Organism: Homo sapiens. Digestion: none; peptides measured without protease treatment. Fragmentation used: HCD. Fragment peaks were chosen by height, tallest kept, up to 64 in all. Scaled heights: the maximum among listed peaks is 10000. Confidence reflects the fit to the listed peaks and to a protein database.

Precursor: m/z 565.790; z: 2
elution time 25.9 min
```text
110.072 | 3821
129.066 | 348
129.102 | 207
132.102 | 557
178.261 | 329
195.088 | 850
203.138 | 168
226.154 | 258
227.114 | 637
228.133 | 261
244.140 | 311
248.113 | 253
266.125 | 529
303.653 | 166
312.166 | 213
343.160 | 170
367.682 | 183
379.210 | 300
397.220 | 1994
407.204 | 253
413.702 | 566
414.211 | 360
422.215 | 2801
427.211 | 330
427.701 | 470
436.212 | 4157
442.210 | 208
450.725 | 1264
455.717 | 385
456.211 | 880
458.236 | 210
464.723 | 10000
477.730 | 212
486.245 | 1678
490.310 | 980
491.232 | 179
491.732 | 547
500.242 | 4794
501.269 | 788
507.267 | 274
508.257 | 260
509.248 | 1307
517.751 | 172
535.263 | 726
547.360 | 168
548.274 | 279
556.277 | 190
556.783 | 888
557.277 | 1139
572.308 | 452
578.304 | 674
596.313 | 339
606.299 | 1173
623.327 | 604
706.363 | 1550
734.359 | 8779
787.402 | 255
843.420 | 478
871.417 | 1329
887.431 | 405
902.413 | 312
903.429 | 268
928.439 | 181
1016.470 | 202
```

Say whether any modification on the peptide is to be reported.
Negative.

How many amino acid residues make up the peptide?
Its length is 10 residues.

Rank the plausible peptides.
SRYQAQHGAL
Confidence: 99%

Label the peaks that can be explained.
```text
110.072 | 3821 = imm H
129.066 | 348 = int(GA)
129.102 | 207 = ?
132.102 | 557 = y1
178.261 | 329 = ?
195.088 | 850 = int(HG)
203.138 | 168 = y2
226.154 | 258 = ?
227.114 | 637 = b2-NH3
228.133 | 261 = ?
244.140 | 311 = b2
248.113 | 253 = ?
266.125 | 529 = int(QH)
303.653 | 166 = b5^2+
312.166 | 213 = ?
343.160 | 170 = ?
367.682 | 183 = b6^2+
379.210 | 300 = a3
397.220 | 1994 = y4
407.204 | 253 = b3
413.702 | 566 = ?
414.211 | 360 = ?
422.215 | 2801 = ?
427.211 | 330 = b7-H2O^2+
427.701 | 470 = b7-NH3^2+
436.212 | 4157 = b7^2+
442.210 | 208 = ?
450.725 | 1264 = ?
455.717 | 385 = b8-H2O^2+
456.211 | 880 = b8-NH3^2+
458.236 | 210 = ?
464.723 | 10000 = b8^2+
477.730 | 212 = ?
486.245 | 1678 = ?
490.310 | 980 = ?
491.232 | 179 = b9-H2O^2+
491.732 | 547 = b9-NH3^2+
500.242 | 4794 = b9^2+
501.269 | 788 = ?
507.267 | 274 = a4
508.257 | 260 = y5-NH3
509.248 | 1307 = ?
517.751 | 172 = ?
535.263 | 726 = b4
547.360 | 168 = ?
548.274 | 279 = ?
556.277 | 190 = ?
556.783 | 888 = prec-H2O^2+
557.277 | 1139 = prec-NH3^2+
572.308 | 452 = ?
578.304 | 674 = a5
596.313 | 339 = y6
606.299 | 1173 = b5
623.327 | 604 = ?
706.363 | 1550 = a6
734.359 | 8779 = b6
787.402 | 255 = ?
843.420 | 478 = a7
871.417 | 1329 = b7
887.431 | 405 = y8
902.413 | 312 = ?
903.429 | 268 = ?
928.439 | 181 = b8
1016.470 | 202 = ?
```

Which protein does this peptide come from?
D site-binding protein (DBP, Q10586), residues 316 to 325.